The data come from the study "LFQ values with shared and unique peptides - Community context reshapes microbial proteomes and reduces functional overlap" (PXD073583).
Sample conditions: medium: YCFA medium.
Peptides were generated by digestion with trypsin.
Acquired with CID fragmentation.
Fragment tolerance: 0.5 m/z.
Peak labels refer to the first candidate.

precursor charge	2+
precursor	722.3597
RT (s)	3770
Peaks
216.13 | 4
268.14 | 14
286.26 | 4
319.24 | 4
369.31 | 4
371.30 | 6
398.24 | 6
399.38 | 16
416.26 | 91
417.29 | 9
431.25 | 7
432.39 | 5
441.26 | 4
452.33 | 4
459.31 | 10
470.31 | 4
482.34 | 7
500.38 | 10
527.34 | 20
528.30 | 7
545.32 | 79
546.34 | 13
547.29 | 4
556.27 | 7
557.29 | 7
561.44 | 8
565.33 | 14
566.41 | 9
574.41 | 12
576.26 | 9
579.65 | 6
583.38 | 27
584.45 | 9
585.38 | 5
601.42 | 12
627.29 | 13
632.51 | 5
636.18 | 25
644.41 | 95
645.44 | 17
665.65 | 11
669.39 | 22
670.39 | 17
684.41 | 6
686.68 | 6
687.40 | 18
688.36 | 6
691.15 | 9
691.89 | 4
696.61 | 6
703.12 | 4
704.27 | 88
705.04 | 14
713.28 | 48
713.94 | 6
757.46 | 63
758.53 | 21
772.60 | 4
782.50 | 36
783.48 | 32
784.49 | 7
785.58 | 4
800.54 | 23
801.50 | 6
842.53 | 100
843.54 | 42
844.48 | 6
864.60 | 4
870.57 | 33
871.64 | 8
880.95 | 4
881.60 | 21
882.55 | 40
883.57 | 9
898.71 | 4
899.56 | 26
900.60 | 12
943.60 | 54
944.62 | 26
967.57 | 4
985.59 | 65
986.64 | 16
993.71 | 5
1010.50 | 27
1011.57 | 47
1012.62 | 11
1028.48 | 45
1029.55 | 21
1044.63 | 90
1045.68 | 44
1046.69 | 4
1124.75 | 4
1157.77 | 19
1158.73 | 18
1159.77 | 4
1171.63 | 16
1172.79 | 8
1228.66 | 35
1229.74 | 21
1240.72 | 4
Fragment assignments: b2 = 216.13 | y3 = 319.24 | y4-H2O = 398.24 | y4 = 416.26 | y4 M+1 = 417.29 | a4 = 431.25 | b4-H2O = 441.26 | b4 = 459.31 | y5-H2O = 527.34 | y5 = 545.32 | y5 M+1 = 546.34 | b5-H2O = 556.27 | b5 = 574.41 | y6 = 644.41 | y6 M+1 = 645.44 | y12 2+ = 665.65 | b6-H2O = 669.39 | b6 = 687.40 | b6 M+1 = 688.36 | p-H2O 2+ = 713.28 | y7 = 757.46 | y7 M+1 = 758.53 | b7 = 800.54 | b7 M+1 = 801.50 | y8 = 870.57 | y8 M+1 = 871.64 | b8-H2O = 881.60 | b8 = 899.56 | b8 M+1 = 900.60 | y9-H2O = 967.57 | y9 = 985.59 | y9 M+1 = 986.64 | b9-H2O = 1010.50 | b9-NH3 = 1011.57 | b9-NH3 M+1 = 1012.62 | b9 = 1028.48 | b9 M+1 = 1029.55 | y10 = 1171.63 | y10 M+1 = 1172.79 | y11 = 1228.66 | y11 M+1 = 1229.74
Proposed sequence: NTGWDLIVEPGDK
Probability correct: 0.99
Elemental formula: C64H98N16O22
Precursor mass error: +0.5 ppm
Matched intensity: 51%
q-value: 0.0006
Protein: PmbA protein (SAMN02745229_01035, A0A1M5WJE8)
Residues: 328-340
Protein's organism: Butyrivibrio fibrisolvens
Neutral mass: 1442.705 Da
Residues the ladder does not order: G11-K13